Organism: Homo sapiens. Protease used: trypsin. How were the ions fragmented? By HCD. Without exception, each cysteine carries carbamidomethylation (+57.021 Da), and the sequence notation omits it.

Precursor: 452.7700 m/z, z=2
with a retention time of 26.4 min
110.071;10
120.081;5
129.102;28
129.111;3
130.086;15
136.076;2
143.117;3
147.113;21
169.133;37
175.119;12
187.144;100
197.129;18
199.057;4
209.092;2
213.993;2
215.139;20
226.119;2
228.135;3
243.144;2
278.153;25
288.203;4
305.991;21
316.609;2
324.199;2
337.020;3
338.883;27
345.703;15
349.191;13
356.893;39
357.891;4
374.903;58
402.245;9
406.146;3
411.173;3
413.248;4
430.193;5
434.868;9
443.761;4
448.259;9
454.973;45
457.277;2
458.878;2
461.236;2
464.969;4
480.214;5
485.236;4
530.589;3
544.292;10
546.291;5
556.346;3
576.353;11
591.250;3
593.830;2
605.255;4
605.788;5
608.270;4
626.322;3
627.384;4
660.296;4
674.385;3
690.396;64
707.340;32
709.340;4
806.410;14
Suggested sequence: TLNKVAMK
P(correct): 0.90
Alternative assignments: none
Molecular formula: C39H73N11O11S | Monoisotopic mass: 903.5212 Da | Explained intensity: 47%
Fragment matches:
110.071;10 "?"
120.081;5 "?"
129.102;28 "y1-H2O"
129.111;3 "?"
130.086;15 "y1-NH3"
136.076;2 "?"
143.117;3 "?"
147.113;21 "y1"
169.133;37 "?"
175.119;12 "?"
187.144;100 "a2"
197.129;18 "b2-H2O"
199.057;4 "?"
209.092;2 "?"
213.993;2 "?"
215.139;20 "b2"
226.119;2 "?"
228.135;3 "internal LN"
243.144;2 "internal NK"
278.153;25 "y2"
288.203;4 "?"
305.991;21 "?"
316.609;2 "?"
324.199;2 "?"
337.020;3 "?"
338.883;27 "?"
345.703;15 "y6++"
349.191;13 "y3"
356.893;39 "?"
357.891;4 "?"
374.903;58 "?"
402.245;9 "y7++"
406.146;3 "?"
411.173;3 "?"
413.248;4 "internal NKVA"
430.193;5 "?"
434.868;9 "?"
443.761;4 "parent-H2O++"
448.259;9 "y4"
454.973;45 "?"
457.277;2 "b4"
458.878;2 "?"
461.236;2 "?"
464.969;4 "?"
480.214;5 "?"
485.236;4 "?"
530.589;3 "?"
544.292;10 "?"
546.291;5 "?"
556.346;3 "b5"
576.353;11 "y5"
591.250;3 "?"
593.830;2 "?"
605.255;4 "?"
605.788;5 "?"
608.270;4 "?"
626.322;3 "?"
627.384;4 "b6"
660.296;4 "?"
674.385;3 "?"
690.396;64 "y6"
707.340;32 "?"
709.340;4 "?"
806.410;14 "?"